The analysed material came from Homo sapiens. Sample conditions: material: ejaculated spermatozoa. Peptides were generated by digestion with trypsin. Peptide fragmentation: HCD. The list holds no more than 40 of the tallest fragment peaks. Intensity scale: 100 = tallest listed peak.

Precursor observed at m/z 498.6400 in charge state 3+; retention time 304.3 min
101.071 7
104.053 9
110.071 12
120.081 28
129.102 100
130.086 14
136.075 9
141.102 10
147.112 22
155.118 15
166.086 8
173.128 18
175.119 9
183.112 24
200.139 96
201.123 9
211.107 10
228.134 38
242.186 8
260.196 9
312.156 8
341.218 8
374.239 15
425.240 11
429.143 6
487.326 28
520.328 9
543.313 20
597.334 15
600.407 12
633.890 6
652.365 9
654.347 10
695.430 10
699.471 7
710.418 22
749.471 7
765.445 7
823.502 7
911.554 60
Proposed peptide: NLNLKPDVIINIK (0.99)
Modified residues: none | Monoisotopic mass: 1492.8977 Da | Precursor error: +0.3 ppm | Matched intensity: 64% | Observed mass: 1492.898 Da | Order not shown by the fragments: N1-L2, N3-L4, P6-D7
What each peak is: y1-H2O at 129.10 | y1-NH3 at 130.09 | y1 at 147.11 | a2 at 200.14 | b2-NH3 at 211.11 | b2 at 228.13 | y2-H2O at 242.19 | y2 at 260.20 | internal PDV at 312.16 | internal LNL at 341.22 | y3 at 374.24 | internal PDVI at 425.24 | y4 at 487.33 | y9++ at 520.33 | y5 at 600.41 | y11++ at 633.89 | internal PDVIIN at 652.37 | y6 at 699.47 | y8 at 911.55